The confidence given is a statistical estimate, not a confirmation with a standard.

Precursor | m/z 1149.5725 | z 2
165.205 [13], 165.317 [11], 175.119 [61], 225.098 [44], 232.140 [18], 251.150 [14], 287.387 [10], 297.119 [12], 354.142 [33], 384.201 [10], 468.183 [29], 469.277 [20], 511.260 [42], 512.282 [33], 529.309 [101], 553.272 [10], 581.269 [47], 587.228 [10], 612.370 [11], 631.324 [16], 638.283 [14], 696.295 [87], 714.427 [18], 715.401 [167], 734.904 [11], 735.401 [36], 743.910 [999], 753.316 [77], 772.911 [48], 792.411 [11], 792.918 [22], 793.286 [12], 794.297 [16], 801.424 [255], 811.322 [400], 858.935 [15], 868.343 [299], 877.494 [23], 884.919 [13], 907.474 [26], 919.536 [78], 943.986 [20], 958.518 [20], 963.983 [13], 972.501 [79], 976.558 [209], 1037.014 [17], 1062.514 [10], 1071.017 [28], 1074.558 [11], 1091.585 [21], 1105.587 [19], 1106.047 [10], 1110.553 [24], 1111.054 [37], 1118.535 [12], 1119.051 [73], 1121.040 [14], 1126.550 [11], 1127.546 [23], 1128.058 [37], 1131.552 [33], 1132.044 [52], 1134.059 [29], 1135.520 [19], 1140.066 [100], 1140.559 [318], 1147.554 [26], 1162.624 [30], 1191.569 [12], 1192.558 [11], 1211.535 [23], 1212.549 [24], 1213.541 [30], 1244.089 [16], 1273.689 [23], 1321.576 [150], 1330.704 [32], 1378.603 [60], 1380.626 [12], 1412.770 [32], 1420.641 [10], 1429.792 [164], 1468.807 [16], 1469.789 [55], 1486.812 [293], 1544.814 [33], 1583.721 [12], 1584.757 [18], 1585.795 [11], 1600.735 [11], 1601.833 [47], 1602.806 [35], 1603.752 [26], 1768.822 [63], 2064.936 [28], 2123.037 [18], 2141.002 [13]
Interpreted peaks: 175.119 [y1 +R], 232.140 [y2 +G], 529.309 [y5 +PSL], 1106.047 [y19^2+], 225.098 [b2 +SH], 354.142 [b3 +E], 468.183 [b4 +N], 581.269 [b5 +I], 696.295 [b6 +D], 811.322 [b7 +D], 1135.520 [b10 +PAR], 1321.576 [b12 +AD], 1420.641 [b13 +V], 1583.721 [b14 +Y], 1062.514 [b19^2+], 512.282 [y5-NH3], 1074.558 [y9-H2O], 1469.789 [y13-H2O], 735.401 [y13-H2O^2+], 1585.795 [y14-NH3], 792.918 [y14-H2O^2+], 963.983 [y17-H2O^2+], 794.297 [b7-NH3], 553.272 [a5], 1140.559 [precursor-H2O^2+], 511.260 [internal-PARAD]
Potential peptides: {"SHENIDDPARADVYK[Carboxymethyl]PSLGR": "40%"}
Observed mass: 2297.130 Da

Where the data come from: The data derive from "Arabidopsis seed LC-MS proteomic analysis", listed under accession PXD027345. This sample is of Arabidopsis thaliana origin. Freeze-dried seeds extracted in Tris/sucrose/KCl/MgCl2 buffer with cycloheximide and chloramphenicol; chloroform/methanol precipitation; tryptic digest; Oasis HLB SPE cleanup; nanoAcquity 2-D UPLC coupled to Q Exactive HF. The sample: strain: Columbia-0; material: germinating seeds; genotype: wild type; extract: total protein, chloroform/methanol precipitation, tryptic digest. Enzyme: trypsin. The instrument in this experiment was Q Exactive HF; ions were fragmented by HCD.